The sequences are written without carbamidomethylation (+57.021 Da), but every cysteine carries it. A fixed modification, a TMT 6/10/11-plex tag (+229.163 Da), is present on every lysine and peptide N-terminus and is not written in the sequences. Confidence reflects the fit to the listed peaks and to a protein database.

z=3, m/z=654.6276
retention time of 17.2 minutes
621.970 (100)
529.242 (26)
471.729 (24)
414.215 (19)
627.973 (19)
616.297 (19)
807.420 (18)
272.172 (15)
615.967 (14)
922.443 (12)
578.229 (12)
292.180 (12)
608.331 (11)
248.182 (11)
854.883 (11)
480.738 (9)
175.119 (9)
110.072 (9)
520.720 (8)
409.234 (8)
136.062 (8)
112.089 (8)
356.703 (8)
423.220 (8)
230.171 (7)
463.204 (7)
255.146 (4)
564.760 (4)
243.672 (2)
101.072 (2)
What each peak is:
* 621.970 = parent-H3PO4+++
* 529.242 = b8-H3PO4++
* 471.729 = b7-H3PO4++
* 414.215 = b6-H3PO4++
* 807.420 = y7
* 272.172 = y2
* 922.443 = y8
* 578.229 = b8++
* 292.180 = b4-H3PO4++
* 608.331 = y5
* 175.119 = y1
* 110.072 = immonium H
* 520.720 = b7++
* 409.234 = y3
* 112.089 = immonium R-NH3
* 356.703 = b5-H3PO4++
* 230.171 = whole tag
* 463.204 = b6++
* 255.146 = y2-NH3
* 564.760 = b9-H3PO4++
* 101.072 = immonium Q
Peptide candidates: {"ARGS(ph)EDDDAQAQHPR": "99%"}
Elemental formula: C72[13C]4H122N26[15N]O32P
Calculated mass: 1960.8591 Da
Precursor mass error: +0.9 ppm
Matched intensity: 76%
Cleavages seen: 7 of 14
Protein's organism: Homo sapiens
Measured neutral mass: 1960.861 Da

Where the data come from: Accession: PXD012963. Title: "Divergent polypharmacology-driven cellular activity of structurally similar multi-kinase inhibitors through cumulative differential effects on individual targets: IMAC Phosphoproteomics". The origin of the sample is Homo sapiens. H1155 cells treated 3 h with 1 µM drug or DMSO; TMT 6-plex labelling, basic pH reversed-phase fractionation into 12 fractions, IMAC phosphopeptide enrichment; nano C18 LC, 120 min gradient, Q Exactive Plus data-dependent MS/MS. Conditions of this sample: strain: NCI-H1155; material: cells; health: lung cancer cell line; dose: 1 µM; time: 3 h; extract: IMAC phosphopeptide enrichment; tmt channels: DMSO vehicle, foretinib, cabozantinib (duplicates each). Proteins were proteolysed with trypsin.